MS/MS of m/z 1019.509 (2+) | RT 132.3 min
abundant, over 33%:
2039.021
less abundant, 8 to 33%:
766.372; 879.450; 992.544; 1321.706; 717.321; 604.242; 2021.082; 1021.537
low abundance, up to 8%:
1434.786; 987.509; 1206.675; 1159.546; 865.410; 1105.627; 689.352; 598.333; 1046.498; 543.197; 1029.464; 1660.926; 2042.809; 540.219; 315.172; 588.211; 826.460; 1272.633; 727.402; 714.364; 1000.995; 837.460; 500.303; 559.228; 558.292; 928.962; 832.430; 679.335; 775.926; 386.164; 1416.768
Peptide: ANEAM(+15.99)AIDTLLISDELFR
Estimated confidence: confident, 99%
Modified residues: oxidation on M5
Molecular formula: C88H144N22O31S
Explained intensity: 44%
Cleavages seen: 9 of 17
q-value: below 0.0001
Protein: Protein pelota homolog (PELO, Q9BRX2)
Precursor neutral mass: 2037.003 Da
Peak labels: y5 = 679.335 | y6 = 766.372 | y7 = 879.450 | y8 = 992.544 | y9 = 1105.627 | y10 = 1206.675 | y11 = 1321.706 | y12 = 1434.786 | b4 = 386.164 | b6 = 604.242 | b7 = 717.321 | b10 = 1046.498 | b11 = 1159.546 | b12 = 1272.633 | y12-H2O = 1416.768 | b10-NH3 = 1029.464 | parent-CH4SO 2+ = 987.509

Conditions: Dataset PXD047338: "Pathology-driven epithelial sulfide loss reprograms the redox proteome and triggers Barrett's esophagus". The sample was taken from Homo sapiens. Digestion of the proteins employed trypsin. Instrument of acquisition: timsTOF Pro 2.